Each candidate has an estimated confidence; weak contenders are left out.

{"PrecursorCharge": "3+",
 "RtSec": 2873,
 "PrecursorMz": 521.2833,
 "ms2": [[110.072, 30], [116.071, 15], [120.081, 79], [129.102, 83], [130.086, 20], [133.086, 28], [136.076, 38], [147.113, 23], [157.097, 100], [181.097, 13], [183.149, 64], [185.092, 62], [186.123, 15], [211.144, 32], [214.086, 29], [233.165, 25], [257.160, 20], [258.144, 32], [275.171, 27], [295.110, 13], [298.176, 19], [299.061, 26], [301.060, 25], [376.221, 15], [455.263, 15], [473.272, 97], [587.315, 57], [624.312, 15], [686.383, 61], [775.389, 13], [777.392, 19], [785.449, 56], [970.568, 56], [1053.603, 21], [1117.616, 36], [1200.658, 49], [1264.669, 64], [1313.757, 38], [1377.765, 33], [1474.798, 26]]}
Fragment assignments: y1 at 147.113, y2 at 275.171, y3 at 376.221, y4 at 473.272, y5 at 587.315, y6 at 686.383, y7 at 785.449, y9 at 970.568, y11 at 1264.669, y12 at 1377.765, y13 at 1474.798, b2 at 185.092, b3 at 298.176, b7 at 777.392, y1-H2O at 129.102, y1-NH3 at 130.086, y2-H2O at 257.160, y2-NH3 at 258.144, y4-H2O at 455.263, y10-CH4SO at 1053.603, y12-CH4SO at 1313.757, a2 at 157.097, int. PL-CO at 183.149, int. GK at 186.123, int. PL at 211.144, int. FM(+15.99) at 295.110, F immonium at 120.081
Proposed peptides:
1. SPLFM(+15.99)GKVVNPTQK (prob. 99%)
PTMs: oxidation on M5; Elemental formula: C70H116N18O20S; Error: -3.4 ppm; Bonds covered: 11 of 13; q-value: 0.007; Precursor neutral mass: 1560.828 Da

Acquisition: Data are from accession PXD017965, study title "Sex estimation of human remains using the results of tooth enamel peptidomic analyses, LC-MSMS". Sample species: Homo sapiens. Recorded for this sample: material: tooth enamel (archaeological remains). The peptides were not produced by a protease digestion step. Which instrument? Q Exactive.